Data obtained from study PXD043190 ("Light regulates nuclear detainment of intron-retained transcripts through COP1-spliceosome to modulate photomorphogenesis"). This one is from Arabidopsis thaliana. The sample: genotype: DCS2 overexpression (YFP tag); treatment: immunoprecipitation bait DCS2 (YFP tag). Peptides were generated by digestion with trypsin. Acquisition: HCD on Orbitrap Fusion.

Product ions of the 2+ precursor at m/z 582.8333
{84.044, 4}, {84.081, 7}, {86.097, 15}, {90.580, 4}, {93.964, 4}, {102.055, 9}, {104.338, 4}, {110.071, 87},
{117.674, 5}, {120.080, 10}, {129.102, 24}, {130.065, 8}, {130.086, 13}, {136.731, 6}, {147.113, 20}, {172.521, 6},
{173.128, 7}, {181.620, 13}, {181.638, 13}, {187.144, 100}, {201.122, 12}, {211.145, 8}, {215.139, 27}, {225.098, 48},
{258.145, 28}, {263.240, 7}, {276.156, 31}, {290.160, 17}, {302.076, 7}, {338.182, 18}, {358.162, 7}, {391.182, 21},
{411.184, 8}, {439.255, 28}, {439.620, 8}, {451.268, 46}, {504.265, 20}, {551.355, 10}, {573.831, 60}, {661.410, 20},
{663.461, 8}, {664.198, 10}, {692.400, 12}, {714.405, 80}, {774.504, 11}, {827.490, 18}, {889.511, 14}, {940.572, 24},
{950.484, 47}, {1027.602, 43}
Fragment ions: 84.044 is immonium E-H2O, 84.081 is immonium K-NH3, 86.097 is immonium L/I, 102.055 is immonium E, 110.071 is immonium H, 129.102 is y1-H2O, 130.086 is y1-NH3, 147.113 is y1, 173.128 is internal-SL-CO, 201.122 is internal-SL, 211.145 is internal-LP, 225.098 is b2, 258.145 is y2-H2O, 276.156 is y2, 338.182 is b3, 358.162 is internal-LDE, 391.182 is y3, 439.255 is internal-PLLD, 451.268 is b4, 504.265 is y4, 573.831 is precursor-H2O(2+), 661.410 is b6, 714.405 is y6, 827.490 is y7, 889.511 is b8, 940.572 is y8, 1027.602 is y9
Proposed sequence: HSLLPLLDEK (high)
Mods: none
Theoretical neutral mass: 1163.6550 Da
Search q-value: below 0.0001
Measured neutral mass: 1163.652 Da
Stretches of unproven order: P5-L6